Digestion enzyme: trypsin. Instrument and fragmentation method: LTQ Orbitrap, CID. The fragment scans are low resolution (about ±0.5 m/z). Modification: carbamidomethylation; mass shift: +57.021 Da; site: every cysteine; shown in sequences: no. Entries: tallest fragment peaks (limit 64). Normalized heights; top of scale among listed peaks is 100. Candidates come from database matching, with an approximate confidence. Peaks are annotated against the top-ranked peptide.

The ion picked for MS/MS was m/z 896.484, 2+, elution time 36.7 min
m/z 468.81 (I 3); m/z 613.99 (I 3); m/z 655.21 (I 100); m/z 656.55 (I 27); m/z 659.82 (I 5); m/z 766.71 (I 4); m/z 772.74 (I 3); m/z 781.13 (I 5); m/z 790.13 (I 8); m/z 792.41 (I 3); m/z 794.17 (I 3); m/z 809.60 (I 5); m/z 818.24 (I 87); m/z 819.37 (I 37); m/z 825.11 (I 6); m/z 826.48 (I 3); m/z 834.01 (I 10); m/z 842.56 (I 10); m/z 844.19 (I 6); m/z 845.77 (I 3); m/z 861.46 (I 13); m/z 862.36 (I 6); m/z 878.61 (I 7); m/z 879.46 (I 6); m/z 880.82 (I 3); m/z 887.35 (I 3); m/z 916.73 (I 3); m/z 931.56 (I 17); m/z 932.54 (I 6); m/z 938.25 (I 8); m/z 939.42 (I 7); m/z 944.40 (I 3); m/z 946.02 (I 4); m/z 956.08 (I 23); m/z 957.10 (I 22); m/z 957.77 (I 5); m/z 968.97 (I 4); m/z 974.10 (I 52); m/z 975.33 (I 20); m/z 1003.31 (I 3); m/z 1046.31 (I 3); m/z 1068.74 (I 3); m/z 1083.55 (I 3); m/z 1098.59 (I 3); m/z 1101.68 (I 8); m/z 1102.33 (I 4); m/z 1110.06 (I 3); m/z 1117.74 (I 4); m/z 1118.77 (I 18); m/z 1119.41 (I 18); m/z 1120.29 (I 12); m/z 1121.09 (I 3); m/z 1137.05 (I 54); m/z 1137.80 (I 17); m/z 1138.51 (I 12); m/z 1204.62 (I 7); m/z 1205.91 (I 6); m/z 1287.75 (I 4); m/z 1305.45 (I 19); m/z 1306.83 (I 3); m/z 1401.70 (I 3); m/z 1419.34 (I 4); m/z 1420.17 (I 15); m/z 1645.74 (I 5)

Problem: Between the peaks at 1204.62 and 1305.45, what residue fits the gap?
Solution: Taking the difference yields 100.83, in agreement with threonine (T), residue mass 101.05.

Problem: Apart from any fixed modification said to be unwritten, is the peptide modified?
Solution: None.

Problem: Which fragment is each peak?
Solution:
* 655.21 = y6
* 790.13 = b8
* 818.24 = y7
* 819.37 = y7 isotope
* 844.19 = b9-NH3
* 845.77 = y16++
* 861.46 = b9
* 862.36 = b9 isotope
* 887.35 = precursor-H2O++
* 931.56 = y8
* 932.54 = y8 isotope
* 956.08 = b10-H2O
* 974.10 = b10
* 1119.41 = b11-H2O
* 1137.05 = b11
* 1204.62 = y11
* 1305.45 = y12
* 1419.34 = b14
* 1645.74 = b16

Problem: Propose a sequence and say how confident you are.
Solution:
#1 TANSLTSDAIYPGQILK 99%

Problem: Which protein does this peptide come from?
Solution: Peptidoglycan hydrolase (C8U37_109147, A0A2T5IKN3), residues 467 to 483.

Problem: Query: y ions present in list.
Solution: y6, y7, y8, y11, y12 and y16.